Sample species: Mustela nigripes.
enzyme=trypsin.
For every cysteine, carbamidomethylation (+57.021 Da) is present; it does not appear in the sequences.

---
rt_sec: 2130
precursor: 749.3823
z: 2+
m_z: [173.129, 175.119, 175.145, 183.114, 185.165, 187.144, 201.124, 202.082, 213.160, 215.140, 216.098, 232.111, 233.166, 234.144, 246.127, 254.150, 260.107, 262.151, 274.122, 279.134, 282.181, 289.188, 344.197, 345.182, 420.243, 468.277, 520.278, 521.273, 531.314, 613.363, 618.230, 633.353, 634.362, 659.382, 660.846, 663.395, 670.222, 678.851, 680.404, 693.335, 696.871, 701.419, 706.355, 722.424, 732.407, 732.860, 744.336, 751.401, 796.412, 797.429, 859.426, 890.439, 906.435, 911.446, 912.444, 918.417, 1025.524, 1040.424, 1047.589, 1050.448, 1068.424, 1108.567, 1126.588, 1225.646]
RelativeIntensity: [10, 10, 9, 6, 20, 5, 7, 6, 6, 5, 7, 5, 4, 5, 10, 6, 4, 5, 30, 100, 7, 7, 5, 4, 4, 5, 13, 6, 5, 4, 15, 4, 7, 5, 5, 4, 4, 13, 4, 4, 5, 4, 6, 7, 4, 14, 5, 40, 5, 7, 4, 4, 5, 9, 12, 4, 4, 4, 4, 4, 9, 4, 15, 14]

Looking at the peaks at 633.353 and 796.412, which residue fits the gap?
Difference 163.059, in line with tyrosine (Y) (residue mass 163.063).

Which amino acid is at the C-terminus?
Lysine (K).

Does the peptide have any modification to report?
No, none to report.

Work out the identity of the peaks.
234.14  y2
246.13  a2
274.12  b2
344.20  y3-18
345.18  y3-17
520.28  y5
633.35  y6
796.41  y7
911.45  y8
1108.57  y10-17

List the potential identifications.
LCVTLDYLSAQSK (prob. 0.99)

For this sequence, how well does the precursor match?
The calculated value is m/z 749.3845, and the resulting error is -3.0 ppm.

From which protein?
Disintegrin and metalloproteinase domain-containing protein 32 isoform X1 (ADAM32, A0A8U0RKX5, Mustela putorius), residues 577 to 589.

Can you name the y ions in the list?
y2, y5, y6, y7 and y8.